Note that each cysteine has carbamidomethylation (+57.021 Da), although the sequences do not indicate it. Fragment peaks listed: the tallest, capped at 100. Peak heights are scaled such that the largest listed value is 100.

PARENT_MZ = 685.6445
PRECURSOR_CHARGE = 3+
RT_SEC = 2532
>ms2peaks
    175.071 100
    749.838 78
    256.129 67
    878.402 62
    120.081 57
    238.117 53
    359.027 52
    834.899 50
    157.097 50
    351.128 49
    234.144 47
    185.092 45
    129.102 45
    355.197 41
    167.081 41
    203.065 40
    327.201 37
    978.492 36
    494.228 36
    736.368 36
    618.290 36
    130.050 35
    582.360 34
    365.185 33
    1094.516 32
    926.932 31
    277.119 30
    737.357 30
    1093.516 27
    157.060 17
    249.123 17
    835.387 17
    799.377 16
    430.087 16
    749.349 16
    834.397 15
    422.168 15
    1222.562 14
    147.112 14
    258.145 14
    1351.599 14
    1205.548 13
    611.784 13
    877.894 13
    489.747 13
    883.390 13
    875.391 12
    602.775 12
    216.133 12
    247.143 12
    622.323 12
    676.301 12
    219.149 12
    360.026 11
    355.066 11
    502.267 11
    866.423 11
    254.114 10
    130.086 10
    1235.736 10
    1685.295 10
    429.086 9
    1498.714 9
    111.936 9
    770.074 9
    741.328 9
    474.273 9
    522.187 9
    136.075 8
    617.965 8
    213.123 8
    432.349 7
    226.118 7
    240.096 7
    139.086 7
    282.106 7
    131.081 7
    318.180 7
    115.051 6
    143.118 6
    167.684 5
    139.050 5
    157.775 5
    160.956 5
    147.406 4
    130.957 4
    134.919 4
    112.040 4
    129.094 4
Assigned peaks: 120.081 -> F immonium; 129.102 -> y1-H2O; 130.086 -> y1-NH3; 147.112 -> y1; 157.097 -> internal SP-CO; 167.081 -> internal SP-H2O; 175.071 -> a2; 185.092 -> internal SP; 203.065 -> b2; 216.133 -> y2-H2O; 219.149 -> internal VF-CO; 234.144 -> y2; 238.117 -> internal PSA-H2O; 247.143 -> internal VF; 249.123 -> internal FE-CO; 256.129 -> internal PSA; 258.145 -> internal KE; 277.119 -> internal FE; 282.106 -> b3-H2O; 318.180 -> internal AVF; 355.197 -> internal PSAV; 365.185 -> y3; 489.747 -> y8++; 494.228 -> y4; 502.267 -> internal PSAVF; 602.775 -> y10-H2O++; 611.784 -> y10++; 618.290 -> y16+++; 622.323 -> y5; 676.301 -> y11++; 736.368 -> y6; 741.328 -> y12-NH3++; 749.838 -> y12++; 799.377 -> y13++; 834.899 -> y14++; 878.402 -> y15++; 926.932 -> y16++; 978.492 -> y8; 1093.516 -> y9; 1094.516 -> y9 iso1; 1205.548 -> y10-NH3; 1222.562 -> y10; 1351.599 -> y11
Match: DSPSAVFEQ[Deamidated]DLENKEMSK (0.99)
Modifications: deamidation on Q9
Precursor error: -1.6 ppm
Share of listed intensity explained: 69%

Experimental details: Sample origin: Homo sapiens. Cleavage enzyme: trypsin. The technique used to fragment the peptides was HCD.